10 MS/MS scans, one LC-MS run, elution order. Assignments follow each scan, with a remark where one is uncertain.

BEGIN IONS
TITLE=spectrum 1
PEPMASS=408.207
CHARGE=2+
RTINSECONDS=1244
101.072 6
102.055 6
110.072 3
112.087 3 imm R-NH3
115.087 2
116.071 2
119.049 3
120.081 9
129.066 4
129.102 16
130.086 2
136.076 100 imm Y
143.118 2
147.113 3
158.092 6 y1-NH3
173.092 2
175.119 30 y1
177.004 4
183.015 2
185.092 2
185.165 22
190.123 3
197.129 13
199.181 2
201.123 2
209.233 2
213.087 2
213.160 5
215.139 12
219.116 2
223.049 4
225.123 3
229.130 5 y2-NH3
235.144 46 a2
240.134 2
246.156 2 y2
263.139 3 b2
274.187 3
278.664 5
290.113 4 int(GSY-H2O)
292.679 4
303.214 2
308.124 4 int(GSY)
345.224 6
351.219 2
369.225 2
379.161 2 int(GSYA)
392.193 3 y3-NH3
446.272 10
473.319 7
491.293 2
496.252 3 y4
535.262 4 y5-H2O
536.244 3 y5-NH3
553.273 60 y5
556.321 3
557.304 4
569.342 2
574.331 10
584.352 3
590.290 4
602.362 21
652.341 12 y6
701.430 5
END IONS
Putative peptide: YVGSYAR (probable, 85%)
Monoisotopic mass: 814.3974 Da

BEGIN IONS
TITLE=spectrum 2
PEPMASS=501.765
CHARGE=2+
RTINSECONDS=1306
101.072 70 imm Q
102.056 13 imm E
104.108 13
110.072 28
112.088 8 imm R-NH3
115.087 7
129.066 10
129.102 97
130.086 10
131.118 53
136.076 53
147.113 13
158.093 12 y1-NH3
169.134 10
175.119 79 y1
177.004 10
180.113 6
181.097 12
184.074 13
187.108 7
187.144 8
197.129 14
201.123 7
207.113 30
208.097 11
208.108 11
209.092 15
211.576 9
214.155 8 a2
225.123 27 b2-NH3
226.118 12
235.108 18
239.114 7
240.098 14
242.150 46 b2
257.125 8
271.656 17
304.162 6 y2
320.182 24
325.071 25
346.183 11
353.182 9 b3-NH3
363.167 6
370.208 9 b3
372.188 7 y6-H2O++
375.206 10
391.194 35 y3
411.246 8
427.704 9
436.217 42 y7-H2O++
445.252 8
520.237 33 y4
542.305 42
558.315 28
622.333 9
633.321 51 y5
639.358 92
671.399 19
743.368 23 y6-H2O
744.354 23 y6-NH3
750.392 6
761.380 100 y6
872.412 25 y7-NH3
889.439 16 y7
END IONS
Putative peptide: IQQLESER (secure, 99%)
Monoisotopic mass: 1001.5142 Da
Probable second peptide in the scan: YAQPPVGNR (2+, m/z 501.26): 235.108 (b2), 346.183 (y3), 363.167 (b3), 445.252 (y4), 542.305 (y5), 639.358 (y6)

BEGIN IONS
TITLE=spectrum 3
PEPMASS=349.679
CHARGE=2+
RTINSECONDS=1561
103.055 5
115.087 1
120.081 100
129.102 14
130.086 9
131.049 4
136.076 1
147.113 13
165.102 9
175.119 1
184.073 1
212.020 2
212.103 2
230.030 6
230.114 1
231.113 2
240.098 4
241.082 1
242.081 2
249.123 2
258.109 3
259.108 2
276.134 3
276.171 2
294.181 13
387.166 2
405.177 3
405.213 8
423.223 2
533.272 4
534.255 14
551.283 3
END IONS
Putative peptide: not identified

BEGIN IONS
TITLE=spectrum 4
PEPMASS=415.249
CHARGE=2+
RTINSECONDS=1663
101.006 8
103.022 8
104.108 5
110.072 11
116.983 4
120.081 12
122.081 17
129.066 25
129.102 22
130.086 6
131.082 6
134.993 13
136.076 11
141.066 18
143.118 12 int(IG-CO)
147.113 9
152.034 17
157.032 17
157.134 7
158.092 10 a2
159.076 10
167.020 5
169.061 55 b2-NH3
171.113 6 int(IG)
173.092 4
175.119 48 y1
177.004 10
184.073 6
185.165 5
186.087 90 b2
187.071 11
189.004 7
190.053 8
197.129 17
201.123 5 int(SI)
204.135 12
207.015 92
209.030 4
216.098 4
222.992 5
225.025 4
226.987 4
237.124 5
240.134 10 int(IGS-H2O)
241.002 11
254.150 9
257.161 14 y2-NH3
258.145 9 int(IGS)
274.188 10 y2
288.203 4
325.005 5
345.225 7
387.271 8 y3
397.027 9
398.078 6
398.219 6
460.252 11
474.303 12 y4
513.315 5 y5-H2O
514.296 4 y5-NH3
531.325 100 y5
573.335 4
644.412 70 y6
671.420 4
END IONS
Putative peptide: GQIGSIVR (secure, 98%)
Monoisotopic mass: 828.4818 Da

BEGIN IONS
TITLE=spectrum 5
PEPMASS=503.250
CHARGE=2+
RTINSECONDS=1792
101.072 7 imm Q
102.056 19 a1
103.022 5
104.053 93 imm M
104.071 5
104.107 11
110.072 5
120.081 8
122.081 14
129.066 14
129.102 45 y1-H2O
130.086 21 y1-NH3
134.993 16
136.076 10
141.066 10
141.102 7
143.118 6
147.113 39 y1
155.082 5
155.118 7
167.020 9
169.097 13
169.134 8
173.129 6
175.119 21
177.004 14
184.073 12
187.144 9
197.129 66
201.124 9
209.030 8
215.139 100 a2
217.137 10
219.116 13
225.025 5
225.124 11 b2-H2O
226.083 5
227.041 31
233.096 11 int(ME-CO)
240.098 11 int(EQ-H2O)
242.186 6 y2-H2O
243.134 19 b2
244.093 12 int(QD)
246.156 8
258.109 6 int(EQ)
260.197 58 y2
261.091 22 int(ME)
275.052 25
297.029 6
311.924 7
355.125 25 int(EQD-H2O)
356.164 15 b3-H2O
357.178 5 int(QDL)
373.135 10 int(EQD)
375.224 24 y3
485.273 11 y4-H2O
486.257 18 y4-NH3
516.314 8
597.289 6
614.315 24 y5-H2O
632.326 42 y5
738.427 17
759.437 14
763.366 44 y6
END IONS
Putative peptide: ELMEQDLK (probable, 90%)
Monoisotopic mass: 1004.4848 Da

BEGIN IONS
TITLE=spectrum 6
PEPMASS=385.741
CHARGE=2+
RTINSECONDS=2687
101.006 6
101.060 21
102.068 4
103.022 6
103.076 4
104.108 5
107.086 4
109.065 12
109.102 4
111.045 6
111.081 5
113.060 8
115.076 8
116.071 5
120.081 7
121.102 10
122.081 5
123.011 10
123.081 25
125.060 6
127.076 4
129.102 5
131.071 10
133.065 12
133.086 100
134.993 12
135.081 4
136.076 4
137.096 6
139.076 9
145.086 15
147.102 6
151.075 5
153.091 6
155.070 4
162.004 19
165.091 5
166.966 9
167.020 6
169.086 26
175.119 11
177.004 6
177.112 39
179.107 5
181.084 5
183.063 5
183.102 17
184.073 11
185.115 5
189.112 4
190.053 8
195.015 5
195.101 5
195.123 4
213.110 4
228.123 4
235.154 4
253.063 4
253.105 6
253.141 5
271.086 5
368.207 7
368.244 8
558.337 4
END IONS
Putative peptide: not identified

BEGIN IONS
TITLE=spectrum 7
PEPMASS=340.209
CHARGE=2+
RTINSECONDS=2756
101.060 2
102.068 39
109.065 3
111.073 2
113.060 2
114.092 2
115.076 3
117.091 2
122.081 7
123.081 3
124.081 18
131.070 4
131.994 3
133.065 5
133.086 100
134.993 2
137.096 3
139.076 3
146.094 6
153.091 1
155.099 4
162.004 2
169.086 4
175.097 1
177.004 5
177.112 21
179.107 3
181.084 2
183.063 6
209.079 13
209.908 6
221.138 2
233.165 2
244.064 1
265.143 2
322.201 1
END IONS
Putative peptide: no confident match

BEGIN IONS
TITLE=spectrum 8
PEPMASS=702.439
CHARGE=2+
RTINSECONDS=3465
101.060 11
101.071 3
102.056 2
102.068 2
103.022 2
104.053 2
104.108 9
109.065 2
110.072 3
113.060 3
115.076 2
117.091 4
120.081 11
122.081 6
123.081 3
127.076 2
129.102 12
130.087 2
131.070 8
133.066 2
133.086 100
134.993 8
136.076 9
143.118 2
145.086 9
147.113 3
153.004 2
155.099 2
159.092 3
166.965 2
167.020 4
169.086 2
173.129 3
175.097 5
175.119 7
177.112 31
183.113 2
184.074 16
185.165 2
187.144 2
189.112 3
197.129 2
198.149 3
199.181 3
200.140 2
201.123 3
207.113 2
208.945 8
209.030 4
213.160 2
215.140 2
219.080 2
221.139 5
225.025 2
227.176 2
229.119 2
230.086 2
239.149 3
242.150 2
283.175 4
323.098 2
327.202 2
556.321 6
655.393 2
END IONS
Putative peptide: no peptide assigned

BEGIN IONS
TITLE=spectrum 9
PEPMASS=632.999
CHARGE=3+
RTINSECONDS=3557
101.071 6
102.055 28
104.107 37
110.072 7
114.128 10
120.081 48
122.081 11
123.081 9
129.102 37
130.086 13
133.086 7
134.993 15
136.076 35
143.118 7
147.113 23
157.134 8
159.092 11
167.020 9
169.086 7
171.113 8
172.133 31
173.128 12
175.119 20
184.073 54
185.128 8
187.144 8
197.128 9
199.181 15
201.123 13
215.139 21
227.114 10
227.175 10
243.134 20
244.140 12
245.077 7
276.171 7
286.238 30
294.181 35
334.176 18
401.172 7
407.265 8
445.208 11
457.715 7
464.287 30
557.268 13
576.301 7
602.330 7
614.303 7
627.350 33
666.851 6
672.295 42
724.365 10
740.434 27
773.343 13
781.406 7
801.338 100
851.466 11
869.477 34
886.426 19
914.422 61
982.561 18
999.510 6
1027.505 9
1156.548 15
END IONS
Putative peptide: none found

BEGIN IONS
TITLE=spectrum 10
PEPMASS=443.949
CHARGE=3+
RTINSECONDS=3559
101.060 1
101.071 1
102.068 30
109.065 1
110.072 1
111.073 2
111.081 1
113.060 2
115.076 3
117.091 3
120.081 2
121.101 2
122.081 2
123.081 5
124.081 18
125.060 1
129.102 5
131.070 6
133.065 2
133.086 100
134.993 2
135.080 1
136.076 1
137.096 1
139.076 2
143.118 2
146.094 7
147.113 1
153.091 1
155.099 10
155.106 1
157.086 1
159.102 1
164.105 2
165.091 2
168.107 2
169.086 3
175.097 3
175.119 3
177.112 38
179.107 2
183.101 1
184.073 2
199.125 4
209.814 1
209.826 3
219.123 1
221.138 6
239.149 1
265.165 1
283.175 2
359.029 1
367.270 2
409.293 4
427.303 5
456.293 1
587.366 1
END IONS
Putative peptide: unknown

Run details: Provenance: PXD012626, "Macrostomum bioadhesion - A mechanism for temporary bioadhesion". In terms of species, the sample is from Macrostomum lignano. Conditions of this sample: strain: DV1. Protein cleavage by trypsin. The instrument was Q Exactive, and the fragmentation method was HCD.